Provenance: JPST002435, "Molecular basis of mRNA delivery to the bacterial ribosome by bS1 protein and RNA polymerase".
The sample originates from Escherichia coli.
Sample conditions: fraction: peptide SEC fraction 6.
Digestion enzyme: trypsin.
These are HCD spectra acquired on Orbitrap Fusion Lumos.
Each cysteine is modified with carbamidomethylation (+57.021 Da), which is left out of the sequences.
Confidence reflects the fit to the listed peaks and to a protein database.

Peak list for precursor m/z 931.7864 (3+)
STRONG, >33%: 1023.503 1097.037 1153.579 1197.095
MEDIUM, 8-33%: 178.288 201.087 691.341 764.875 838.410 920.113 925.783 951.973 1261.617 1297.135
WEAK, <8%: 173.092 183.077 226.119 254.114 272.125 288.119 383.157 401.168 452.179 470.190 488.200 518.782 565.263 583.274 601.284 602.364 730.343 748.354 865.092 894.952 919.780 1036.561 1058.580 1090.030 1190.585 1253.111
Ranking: {"EAAESLFE(me)NLFFSE(me)DRYDLSAVGR": "60%", "EAAESLFE(me)NLFFSED(me)RYDLSAVGR": "25%"}
Same sequence; the site is what is uncertain.
Source protein: DNA-directed RNA polymerase subunit beta (rpoB, P0A8V4)
Taxon: Escherichia coli
Labelled peaks (best match):
* 173.092 = a2
* 183.077 = b2-H2O
* 201.087 = b2
* 254.114 = b3-H2O
* 272.125 = b3
* 288.119 = int AES
* 383.157 = b4-H2O
* 401.168 = b4
* 470.190 = b5-H2O
* 488.200 = b5
* 518.782 = y9++
* 583.274 = b6-H2O
* 601.284 = b6
* 602.364 = y6
* 691.341 = y12++
* 730.343 = b7-H2O
* 748.354 = b7
* 764.875 = y13++
* 838.410 = y14++
* 865.092 = y22+++
* 894.952 = y15++
* 925.783 = parent-H2O+++
* 951.973 = y16++
* 1023.503 = y17++
* 1036.561 = y9
* 1097.037 = y18++
* 1153.579 = y19++
* 1197.095 = y20++
* 1253.111 = y21-NH3++
* 1261.617 = y21++
* 1297.135 = y22++